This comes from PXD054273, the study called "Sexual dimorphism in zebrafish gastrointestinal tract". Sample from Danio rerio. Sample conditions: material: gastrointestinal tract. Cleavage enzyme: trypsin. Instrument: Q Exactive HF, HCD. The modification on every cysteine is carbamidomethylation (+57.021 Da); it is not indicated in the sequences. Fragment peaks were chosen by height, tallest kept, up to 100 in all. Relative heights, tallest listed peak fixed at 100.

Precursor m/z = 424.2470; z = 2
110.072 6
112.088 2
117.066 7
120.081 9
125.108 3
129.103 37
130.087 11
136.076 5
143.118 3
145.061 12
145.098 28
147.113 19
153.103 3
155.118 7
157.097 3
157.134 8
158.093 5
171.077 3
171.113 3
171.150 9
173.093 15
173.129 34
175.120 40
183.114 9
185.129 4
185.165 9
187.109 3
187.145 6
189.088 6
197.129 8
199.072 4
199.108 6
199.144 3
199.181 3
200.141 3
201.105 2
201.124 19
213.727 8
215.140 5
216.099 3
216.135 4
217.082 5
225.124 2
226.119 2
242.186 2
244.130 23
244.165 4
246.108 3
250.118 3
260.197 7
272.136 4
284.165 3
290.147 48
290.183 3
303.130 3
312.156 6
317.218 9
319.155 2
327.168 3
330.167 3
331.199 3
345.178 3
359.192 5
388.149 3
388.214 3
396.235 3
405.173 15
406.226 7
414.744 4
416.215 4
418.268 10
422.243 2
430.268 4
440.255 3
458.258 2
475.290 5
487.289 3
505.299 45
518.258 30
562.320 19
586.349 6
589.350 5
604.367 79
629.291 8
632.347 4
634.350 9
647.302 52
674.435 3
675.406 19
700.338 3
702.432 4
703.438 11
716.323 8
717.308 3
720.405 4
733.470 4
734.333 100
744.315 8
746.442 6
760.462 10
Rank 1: SGVVSTGLK - 99%
Molecular formula: C36H66N10O13 | Precursor mass error: -1.9 ppm | Cleavages seen: 8 of 8 | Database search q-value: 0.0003 | Protein match: Elongation factor 2b (eef2b, Q6P3J5) | Location: 418-426 | Neutral mass: 846.479 Da | Peptide ends: one end was not made by the enzyme
Peak identities: 604.37 = y_6, 505.30 = y_5, 129.10 = y_1-H2O, 244.13 = b_3, 201.12 = y_4-NH3²⁺, 147.11 = y_1, 145.06 = b_2, 703.44 = y_7, 130.09 = y_1-NH3, 760.46 = y_8, 418.27 = y_4, 317.22 = y_3, 260.20 = y_2, 117.07 = a_2, 359.19 = int. STGL, 216.14 = a_3, 246.11 = int. STG, 487.29 = y_5-H2O, 345.18 = int. VSTG, 242.19 = y_2-H2O, 226.12 = b_3-H2O